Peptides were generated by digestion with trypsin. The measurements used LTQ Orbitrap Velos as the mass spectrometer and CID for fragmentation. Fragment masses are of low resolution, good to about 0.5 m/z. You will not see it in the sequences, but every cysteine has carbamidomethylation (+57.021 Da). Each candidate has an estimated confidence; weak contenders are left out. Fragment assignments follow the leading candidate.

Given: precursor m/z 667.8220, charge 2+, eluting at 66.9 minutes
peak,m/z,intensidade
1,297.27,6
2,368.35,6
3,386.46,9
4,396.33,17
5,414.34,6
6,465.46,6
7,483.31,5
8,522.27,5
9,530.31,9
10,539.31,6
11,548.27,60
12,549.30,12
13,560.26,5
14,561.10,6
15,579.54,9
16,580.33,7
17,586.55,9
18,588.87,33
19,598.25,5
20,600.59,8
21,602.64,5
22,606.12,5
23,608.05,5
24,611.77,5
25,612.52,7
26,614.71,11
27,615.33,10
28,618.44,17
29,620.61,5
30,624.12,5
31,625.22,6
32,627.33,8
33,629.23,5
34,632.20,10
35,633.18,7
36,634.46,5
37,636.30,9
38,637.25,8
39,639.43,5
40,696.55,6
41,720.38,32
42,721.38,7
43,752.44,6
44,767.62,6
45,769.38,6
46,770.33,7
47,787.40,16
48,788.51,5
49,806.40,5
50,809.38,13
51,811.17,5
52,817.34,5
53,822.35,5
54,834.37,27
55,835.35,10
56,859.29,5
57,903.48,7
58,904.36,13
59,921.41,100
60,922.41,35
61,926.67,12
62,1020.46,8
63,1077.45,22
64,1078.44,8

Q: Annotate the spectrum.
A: 548.27 y4 | 720.38 y6 +GD | 834.37 y7 +N | 921.41 y8 +S | 1020.46 y9 +V | 1077.45 y10 +G | 539.31 y10++ | 588.87 y11++ +V | 639.43 y12++ +T | 414.34 b5 | 615.33 b7 +SN | 787.40 b9 +GD | 817.34 y7-NH3 | 903.48 y8-H2O | 904.36 y8-NH3 | 297.27 b4-H2O | 396.33 b5-H2O | 483.31 b6-H2O | 598.25 b7-NH3 | 769.38 b9-H2O | 770.33 b9-NH3 | 530.31 y4-H2O or y10-H2O++ | 549.30 y4 M+1 | 721.38 y6 M+1 | 788.51 b9 M+1 | 835.35 y7 M+1 | 922.41 y8 M+1 | 1078.44 y10 M+1

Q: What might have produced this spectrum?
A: GTVGVSNGDPFER [confident, 99%]

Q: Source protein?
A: Trypsin theta (thetaTry, P42278), residues 19 to 31.

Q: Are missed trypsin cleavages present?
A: Missed cleavages: none.